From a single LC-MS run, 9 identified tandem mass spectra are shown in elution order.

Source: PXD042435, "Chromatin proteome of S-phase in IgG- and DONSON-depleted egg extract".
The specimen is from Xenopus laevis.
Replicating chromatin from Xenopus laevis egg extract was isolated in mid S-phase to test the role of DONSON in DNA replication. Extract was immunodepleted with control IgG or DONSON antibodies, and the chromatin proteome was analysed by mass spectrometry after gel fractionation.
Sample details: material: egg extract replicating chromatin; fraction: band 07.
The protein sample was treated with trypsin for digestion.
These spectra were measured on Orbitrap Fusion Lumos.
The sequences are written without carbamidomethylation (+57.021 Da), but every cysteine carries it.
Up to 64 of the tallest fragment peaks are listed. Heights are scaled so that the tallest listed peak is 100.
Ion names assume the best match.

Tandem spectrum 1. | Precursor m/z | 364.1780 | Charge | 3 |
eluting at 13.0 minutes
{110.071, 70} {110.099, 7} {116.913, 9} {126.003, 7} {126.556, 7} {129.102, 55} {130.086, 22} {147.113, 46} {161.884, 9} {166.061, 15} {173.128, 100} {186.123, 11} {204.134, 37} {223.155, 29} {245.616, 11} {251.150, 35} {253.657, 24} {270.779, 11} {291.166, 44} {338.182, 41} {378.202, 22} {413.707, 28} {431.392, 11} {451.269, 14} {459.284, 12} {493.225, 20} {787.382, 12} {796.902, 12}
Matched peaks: a2 173.128; immonium H 110.071; y1-H2O 129.102; y1 147.113; y3 291.166; b3 338.182; y2 204.134; internal-IH 251.150; internal-IH-CO 223.155; y1-NH3 130.086; y4 378.202; y5 493.225; b4 451.269; y2-H2O 186.123
Candidate sequences:
* SIHLM(+15.99)DSSGK | 0.99

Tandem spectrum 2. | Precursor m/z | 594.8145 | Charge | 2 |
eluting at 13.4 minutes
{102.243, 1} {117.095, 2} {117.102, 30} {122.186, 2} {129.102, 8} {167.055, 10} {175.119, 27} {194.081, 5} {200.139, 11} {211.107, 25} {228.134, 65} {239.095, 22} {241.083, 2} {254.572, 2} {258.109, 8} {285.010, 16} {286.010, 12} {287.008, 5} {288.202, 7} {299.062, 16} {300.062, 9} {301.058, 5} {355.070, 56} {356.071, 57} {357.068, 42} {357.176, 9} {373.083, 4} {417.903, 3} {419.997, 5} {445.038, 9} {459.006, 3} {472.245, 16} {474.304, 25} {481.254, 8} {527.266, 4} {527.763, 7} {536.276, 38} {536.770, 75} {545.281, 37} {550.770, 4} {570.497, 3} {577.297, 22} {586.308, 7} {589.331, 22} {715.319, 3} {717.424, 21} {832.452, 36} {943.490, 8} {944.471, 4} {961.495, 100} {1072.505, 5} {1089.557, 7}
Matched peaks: y8 961.495; y9-NH3 2+ 536.770; b2 228.134; y9-H2O 2+ 536.276; y9 2+ 545.281; y7 832.452; y1 175.119; y4 474.304; b2-NH3 211.107; y5 589.331; y6 717.424; y8-H2O 2+ 472.245; a2 200.139; b3 357.176; y8 2+ 481.254; internal-QE 258.109; y8-H2O 943.490; y2 288.202; y9 1089.557; y8-NH3 944.471; b6 715.319
Candidate sequences:
* VQEDKDSVLR | 0.99

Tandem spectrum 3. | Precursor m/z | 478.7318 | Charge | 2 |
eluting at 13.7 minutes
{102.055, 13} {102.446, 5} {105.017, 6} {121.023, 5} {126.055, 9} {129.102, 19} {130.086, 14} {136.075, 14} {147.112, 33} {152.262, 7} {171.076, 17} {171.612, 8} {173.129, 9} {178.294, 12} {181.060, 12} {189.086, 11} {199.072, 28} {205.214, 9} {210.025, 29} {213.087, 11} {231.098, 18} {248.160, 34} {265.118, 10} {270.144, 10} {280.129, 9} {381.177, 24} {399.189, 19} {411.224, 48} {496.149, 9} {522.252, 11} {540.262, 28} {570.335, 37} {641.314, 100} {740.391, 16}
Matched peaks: y5 641.314; y3 411.224; y2 248.160; y1 147.112; b2-H2O 199.072; y4 540.262; y1-H2O 129.102; b4-H2O 399.189; internal-TE 231.098; immonium Y 136.075; y1-NH3 130.086; a1 102.055; a2 189.086; y4-H2O 522.252; internal-TE-H2O 213.087; internal-YT 265.118
Candidate sequences:
* ESVTEYTK | 0.99

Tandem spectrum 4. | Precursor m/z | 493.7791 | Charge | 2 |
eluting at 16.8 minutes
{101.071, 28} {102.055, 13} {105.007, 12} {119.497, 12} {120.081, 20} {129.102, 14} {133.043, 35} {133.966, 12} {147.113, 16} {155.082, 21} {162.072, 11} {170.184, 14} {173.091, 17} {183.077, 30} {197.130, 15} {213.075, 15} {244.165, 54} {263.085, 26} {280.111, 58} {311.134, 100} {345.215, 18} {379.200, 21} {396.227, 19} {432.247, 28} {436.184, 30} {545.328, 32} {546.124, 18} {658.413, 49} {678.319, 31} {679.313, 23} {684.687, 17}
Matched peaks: b3-H2O 311.134; y2 244.165; y6 658.413; y5 545.328; b2-H2O 183.077; y4 432.247; immonium Q 101.071; y3 345.215; a2 173.091; y1 147.113; y1-H2O 129.102; a1 102.055
Candidate sequences:
* EAQLLSTPK | 0.99

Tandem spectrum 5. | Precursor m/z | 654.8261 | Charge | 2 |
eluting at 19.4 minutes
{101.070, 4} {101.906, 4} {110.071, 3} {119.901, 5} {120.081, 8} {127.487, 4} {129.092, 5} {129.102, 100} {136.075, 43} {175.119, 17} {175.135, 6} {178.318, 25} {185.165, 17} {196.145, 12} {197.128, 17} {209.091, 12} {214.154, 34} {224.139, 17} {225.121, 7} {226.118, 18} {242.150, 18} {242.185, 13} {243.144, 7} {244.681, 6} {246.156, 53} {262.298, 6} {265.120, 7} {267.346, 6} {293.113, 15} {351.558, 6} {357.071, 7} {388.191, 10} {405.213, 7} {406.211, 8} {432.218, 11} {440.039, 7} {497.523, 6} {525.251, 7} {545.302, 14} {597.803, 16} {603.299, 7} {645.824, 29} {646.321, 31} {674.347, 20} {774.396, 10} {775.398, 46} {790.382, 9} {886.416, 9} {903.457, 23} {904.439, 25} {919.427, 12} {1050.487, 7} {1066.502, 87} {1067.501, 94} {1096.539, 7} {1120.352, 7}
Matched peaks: y9 1067.501; y2 246.156; y7 775.398; immonium Y 136.075; a2 214.154; precursor-H2O 2+ isotope 646.321; precursor-H2O 2+ 645.824; y8 904.439; y6 674.347; b2 242.150; y1 175.119; b2-H2O 224.139; internal-YE 293.113; y5 545.302; y4 432.218; b3-NH3 388.191; b3 405.213; y9-H2O 2+ 525.251; b2-NH3 225.121; internal-YE-CO 265.120; a1 101.070
Candidate sequences:
* QLYETELADAR | 0.99

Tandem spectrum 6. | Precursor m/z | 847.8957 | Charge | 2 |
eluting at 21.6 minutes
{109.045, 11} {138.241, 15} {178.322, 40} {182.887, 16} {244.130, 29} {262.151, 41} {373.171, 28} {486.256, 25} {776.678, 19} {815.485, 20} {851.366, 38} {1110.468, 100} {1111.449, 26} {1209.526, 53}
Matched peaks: y9 1110.468; y10 1209.526; y2 262.151; y7 851.366; b3 244.130; b4 373.171; b5 486.256
Candidate sequences:
* SGVELVCVNCVTDSR | 0.90

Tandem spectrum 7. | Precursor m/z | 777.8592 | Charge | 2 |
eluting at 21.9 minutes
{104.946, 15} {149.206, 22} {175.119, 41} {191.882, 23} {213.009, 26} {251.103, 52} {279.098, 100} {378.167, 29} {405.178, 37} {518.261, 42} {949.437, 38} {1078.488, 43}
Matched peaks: b2 279.098; a2 251.103; y9 1078.488; y1 175.119; y8 949.437; b3 378.167
Candidate sequences:
* DYVVEDDVNM(+15.99)AIR | 0.90

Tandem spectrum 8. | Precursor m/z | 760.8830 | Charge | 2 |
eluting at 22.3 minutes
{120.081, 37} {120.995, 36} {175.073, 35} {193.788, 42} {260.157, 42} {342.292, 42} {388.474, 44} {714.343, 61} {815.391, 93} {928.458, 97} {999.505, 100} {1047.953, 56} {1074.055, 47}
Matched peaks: y9 999.505; y8 928.458; y7 815.391; y6 714.343; immonium F 120.081; b2 175.073
Candidate sequences:
* SSSFLAITPESEPR | 0.90

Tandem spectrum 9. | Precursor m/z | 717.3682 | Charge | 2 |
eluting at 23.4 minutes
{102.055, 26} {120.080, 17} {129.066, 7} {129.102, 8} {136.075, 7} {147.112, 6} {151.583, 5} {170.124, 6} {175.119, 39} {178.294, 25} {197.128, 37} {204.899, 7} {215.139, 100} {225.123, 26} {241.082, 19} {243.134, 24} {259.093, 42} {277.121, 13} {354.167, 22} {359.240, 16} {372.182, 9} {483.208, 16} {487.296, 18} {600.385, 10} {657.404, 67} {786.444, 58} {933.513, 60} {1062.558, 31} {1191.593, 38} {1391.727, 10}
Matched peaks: a2 215.139; y6 657.404; y8 933.513; y7 786.444; internal-EE 259.093; y1 175.119; y10 1191.593; y9 1062.558; b2-H2O 225.123; a1 102.055; b2 243.134; b3-H2O 354.167; internal-EE-H2O 241.082; y4 487.296; immonium F 120.080; b4-H2O 483.208; y3 359.240; internal-EF 277.121; y5 600.385; b3 372.182
Candidate sequences:
* EIEEFEGLQALR | 0.99